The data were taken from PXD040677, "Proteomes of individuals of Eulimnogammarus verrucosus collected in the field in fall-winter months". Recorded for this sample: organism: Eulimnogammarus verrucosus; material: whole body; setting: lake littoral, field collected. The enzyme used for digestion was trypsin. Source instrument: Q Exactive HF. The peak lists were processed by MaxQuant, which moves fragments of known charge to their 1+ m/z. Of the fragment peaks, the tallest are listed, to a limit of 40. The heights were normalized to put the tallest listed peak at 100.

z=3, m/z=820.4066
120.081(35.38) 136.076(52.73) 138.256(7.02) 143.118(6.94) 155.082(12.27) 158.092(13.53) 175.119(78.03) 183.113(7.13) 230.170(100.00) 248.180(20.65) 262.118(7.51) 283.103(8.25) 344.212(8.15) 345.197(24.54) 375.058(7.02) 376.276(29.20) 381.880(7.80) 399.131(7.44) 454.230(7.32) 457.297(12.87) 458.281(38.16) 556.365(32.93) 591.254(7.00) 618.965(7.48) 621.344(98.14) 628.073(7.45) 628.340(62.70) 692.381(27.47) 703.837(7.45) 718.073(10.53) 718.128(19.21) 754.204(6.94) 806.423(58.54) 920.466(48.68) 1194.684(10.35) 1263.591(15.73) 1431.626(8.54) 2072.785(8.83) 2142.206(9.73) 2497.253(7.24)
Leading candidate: [TMT6plex]-DLYANNVLSGGTSM[Oxidation]YPGIADR (confidence 90%)
PTMs: a TMT 6/10/11-plex tag on the N-terminus and oxidation on M14 | Monoisotopic mass: 2458.2001 Da | Precursor error: -0.9 ppm | Explained intensity: 67% | Residues the ladder does not order: V7-Y15, P16-D20
Annotation: 230.170 = whole tag; 621.344 = b(3); 175.119 = y(1); 628.340 = y(6); 806.423 = b(5); 136.076 = Y immonium; 920.466 = b(6); 458.281 = b(2); 692.381 = b(4); 345.197 = b(1); 1263.591 = y(13)-CH4SO; 158.092 = y(1)-NH3; 155.082 = internal PG; 454.230 = internal PGIAD